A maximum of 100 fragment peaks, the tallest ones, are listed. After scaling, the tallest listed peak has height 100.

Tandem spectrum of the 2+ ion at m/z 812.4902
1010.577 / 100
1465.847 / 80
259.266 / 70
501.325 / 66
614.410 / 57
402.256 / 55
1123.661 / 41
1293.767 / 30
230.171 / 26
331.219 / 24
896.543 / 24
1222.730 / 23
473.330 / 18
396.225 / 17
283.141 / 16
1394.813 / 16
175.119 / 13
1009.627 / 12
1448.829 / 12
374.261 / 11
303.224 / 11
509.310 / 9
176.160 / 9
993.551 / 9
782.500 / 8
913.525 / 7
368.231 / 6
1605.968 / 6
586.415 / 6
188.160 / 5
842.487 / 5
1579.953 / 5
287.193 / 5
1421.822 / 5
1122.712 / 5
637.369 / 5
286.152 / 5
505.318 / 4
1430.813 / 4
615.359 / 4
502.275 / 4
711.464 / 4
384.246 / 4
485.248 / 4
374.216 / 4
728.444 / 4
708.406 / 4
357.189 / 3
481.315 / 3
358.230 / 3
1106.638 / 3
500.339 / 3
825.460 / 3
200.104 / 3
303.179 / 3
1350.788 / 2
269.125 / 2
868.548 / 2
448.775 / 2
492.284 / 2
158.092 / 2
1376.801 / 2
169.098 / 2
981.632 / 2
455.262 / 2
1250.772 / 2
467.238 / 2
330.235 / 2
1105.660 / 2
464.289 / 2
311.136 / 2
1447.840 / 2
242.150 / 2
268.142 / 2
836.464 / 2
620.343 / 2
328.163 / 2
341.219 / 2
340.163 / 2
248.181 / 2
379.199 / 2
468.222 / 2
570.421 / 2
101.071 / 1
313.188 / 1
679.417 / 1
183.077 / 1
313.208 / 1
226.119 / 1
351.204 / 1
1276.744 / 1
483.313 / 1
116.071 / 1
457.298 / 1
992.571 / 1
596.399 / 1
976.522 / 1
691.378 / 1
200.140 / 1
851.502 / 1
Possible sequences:
#1 [TMT6plex]-TAVLPANLIQAQR - 99%
PTMs: a TMT 6/10/11-plex tag on the N-terminus
Calculated mass: 1622.9671 Da
Precursor mass error: -0.8 ppm
Explained intensity: 69%
Cleavages seen: 12 of 12
Source protein: 6-phosphogluconate dehydrogenase, NADP(+)-dependent, decarboxylating (gndA, P80859)
Location: 434-446
Species: Bacillus subtilis
Measured neutral mass: 1622.966 Da
Stretches of unproven order: none
Ion assignments:
- y9, 1010.577
- b3, 501.325
- b4, 614.410
- b2, 402.256
- y10, 1123.661
- y12, 1293.767
- whole tag, 230.171
- b1, 331.219
- b7, 896.543
- y11, 1222.730
- a3, 473.330
- internal LPAN, 396.225
- internal PAN, 283.141
- y1, 175.119
- b8, 1009.627
- a2, 374.261
- a1, 303.224
- internal PANLI, 509.310
- y9-17, 993.551
- b6, 782.500
- y8, 913.525
- a4, 586.415
- y7, 842.487
- b9, 1122.712
- internal PANLIQ, 637.369
- y2-17, 286.152
- y5, 615.359
- y4, 502.275
- b5, 711.464
- b2-18, 384.246
- y4-17, 485.248
- y3, 374.216
- y6, 728.444
- y3-17, 357.189
- y10-17, 1106.638
- y7-17, 825.460
- internal QA, 200.104
- y2, 303.179
- a7, 868.548
- y1-17, 158.092
- internal PA, 169.098
- a8, 981.632
- b10, 1250.772
- internal IQ, 242.150
- internal QAQ, 328.163
- internal NLI, 341.219
- Imm-Q, 101.071
- internal IQA, 313.188
- y12-17, 1276.744
- b3-18, 483.313
- b4-18, 596.399

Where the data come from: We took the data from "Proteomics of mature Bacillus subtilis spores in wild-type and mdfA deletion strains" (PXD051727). organism=Bacillus subtilis PY79. Sample details: strain: PY79; material: mature spores; extract: high pH reversed-phase peptide fraction; fraction: 7. Proteins were subjected to digestion with trypsin. Source instrument: Orbitrap Fusion.